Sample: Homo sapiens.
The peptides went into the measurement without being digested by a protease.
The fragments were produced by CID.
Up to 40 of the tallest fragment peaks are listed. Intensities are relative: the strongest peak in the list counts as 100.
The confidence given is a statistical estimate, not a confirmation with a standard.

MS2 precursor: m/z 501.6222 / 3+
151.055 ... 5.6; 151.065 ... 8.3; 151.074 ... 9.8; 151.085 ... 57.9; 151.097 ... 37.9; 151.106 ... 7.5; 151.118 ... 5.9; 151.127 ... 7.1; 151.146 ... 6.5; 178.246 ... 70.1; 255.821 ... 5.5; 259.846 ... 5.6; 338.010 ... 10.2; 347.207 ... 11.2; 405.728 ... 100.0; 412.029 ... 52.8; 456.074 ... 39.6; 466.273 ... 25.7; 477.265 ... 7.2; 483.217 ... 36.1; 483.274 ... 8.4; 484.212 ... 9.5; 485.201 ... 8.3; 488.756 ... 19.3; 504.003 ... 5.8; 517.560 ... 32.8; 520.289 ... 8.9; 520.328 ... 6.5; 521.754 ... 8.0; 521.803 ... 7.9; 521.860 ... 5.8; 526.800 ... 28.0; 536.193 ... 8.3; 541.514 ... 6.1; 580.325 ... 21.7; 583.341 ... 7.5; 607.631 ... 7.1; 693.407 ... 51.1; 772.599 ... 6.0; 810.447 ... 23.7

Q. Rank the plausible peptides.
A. {"RYFILPYVIYR": "firm"}

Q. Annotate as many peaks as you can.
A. 347.207 (b5(2+)); 405.728 (y6(2+)); 477.265 (b7(2+)); 526.800 (b8(2+)); 580.325 (b4); 583.341 (b9(2+)); 693.407 (b5); 810.447 (y6)